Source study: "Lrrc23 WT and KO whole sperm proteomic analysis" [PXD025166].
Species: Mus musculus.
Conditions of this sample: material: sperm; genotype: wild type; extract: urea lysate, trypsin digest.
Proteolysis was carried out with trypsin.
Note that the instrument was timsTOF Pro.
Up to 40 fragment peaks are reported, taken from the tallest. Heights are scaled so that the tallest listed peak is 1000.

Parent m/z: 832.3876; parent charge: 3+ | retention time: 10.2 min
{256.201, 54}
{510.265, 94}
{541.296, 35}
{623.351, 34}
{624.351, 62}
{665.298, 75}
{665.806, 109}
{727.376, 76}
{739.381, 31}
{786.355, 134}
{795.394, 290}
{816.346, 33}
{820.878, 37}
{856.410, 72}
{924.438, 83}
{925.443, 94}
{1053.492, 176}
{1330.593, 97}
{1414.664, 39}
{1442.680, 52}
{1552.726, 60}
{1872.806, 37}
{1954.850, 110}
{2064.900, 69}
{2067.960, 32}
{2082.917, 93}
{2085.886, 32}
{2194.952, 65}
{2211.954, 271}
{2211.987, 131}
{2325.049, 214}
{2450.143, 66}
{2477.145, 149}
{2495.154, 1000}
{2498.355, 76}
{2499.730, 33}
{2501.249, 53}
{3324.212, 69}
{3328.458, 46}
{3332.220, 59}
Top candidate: [Carbamidomethyl]-LLEQWEKDDDIEEGDLPEHK, 75% / LLE[Carbamidomethyl]QWEKDDDIEEGDLPEHK, 5%
Observed mass: 2494.141 Da
Peak labels under the best match:
- 510.27: y4
- 623.35: y5
- 795.39: y7
- 924.44: y8
- 1053.49: y9
- 1954.85: y16
- 2211.95: y18
- 2325.05: y19
- 541.30: b4
- 727.38: b5
- 856.41: b6
- 665.30: b10++
- 1442.68: b11
- 786.36: b12++
- 1872.81: b15
- 2082.92: b17
- 2211.99: b18
- 2064.90: b17-H2O
- 2194.95: b18-NH3
- 256.20: a2
- 2495.15: precursor
- 925.44: y8 isotope